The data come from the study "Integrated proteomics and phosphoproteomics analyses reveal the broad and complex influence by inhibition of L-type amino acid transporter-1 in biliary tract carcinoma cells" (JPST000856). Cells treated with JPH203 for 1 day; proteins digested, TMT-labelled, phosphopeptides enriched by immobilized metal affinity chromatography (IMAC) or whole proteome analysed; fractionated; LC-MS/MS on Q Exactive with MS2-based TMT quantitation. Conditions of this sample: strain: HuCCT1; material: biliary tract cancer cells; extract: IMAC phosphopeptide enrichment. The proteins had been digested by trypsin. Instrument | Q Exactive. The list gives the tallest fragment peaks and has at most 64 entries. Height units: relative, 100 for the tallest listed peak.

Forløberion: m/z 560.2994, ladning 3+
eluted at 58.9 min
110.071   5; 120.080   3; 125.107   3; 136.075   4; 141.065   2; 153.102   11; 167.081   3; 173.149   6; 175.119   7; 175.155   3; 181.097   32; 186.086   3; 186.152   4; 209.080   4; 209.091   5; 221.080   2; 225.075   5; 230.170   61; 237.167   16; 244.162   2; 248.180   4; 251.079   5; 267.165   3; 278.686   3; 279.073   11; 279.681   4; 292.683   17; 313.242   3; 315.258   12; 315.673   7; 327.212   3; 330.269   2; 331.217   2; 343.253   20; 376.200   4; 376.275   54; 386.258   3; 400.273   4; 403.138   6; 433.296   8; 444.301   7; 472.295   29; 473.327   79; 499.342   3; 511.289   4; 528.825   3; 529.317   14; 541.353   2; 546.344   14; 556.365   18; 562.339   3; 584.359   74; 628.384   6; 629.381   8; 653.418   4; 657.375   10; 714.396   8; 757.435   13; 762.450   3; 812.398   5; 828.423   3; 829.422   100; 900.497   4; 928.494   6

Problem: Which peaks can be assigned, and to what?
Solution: int GQ at 186.09, tag ion at 230.17, y2^2+ at 237.17, int PT[Phospho]-CO at 251.08, y3-H3PO4^2+ at 278.69, int PT[Phospho] at 279.07, a1 at 315.26, y4-H3PO4^2+ at 327.21, b1 at 343.25, y4^2+ at 376.20, y1 at 376.28, a2 at 444.30, b2 at 472.30, y2 at 473.33, b3 at 529.32, y3-H3PO4 at 556.37, a4 at 629.38, y4-H3PO4 at 653.42, b4 at 657.38, b5 at 714.40, b6-NH3 at 812.40, b6 at 829.42, a7 at 900.50, b7 at 928.49

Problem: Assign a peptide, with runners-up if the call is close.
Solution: [TMT6plex]-LEGQGDVPT[Phospho]PK[TMT6plex]
Confidence: very high
Runners-up: none

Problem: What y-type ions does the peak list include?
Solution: y1, y2 and y4.